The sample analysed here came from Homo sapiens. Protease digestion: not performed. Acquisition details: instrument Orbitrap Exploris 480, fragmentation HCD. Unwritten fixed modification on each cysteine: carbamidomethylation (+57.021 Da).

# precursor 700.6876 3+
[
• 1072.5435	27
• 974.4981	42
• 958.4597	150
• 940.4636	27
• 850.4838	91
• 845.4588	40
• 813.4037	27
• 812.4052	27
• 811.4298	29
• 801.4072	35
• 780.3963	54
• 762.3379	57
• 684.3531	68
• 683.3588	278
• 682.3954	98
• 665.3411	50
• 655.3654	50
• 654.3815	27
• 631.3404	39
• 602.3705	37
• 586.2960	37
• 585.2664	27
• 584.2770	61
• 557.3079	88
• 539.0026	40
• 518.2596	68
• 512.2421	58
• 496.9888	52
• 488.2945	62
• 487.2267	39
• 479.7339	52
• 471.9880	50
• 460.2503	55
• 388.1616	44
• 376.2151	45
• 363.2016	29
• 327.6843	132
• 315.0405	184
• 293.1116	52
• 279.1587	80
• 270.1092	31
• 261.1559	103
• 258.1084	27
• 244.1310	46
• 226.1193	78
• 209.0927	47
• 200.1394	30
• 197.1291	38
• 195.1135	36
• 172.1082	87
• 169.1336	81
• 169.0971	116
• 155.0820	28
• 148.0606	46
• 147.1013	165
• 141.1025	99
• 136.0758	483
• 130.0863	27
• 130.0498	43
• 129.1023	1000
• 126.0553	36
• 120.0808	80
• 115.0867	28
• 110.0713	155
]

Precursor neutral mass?
M = (m/z − 1.00728) × 3 = 2099.041 Da.

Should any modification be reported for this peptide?
Nope.

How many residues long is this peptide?
It contains 19 residues.

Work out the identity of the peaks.
- 110.0713: imm. H
- 130.0498: y1-H2O
- 136.0758: imm. Y
- 141.1025: a2
- 148.0606: y1
- 169.0971: b2
- 258.1084: y2-H2O
- 363.2016: b4
- 388.1616: internal-SYH
- 460.2503: b5
- 479.7339: y8^2
- 487.2267: internal-VSYH
- 512.2421: y4
- 557.3079: b6
- 584.2770: internal-PVSYH
- 762.3379: y6
- 850.4838: b9
- 940.4636: y8-H2O
- 958.4597: y8

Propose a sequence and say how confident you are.
1) APPPPPPPVYEPVSYHVQE, probability 99%

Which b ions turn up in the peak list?
b2, b4, b5, b6 and b9.

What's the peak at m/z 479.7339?
You are looking at y8^2 at m/z 479.7339, which corresponds to the last 8 residues (PVSYHVQE), charge 2+.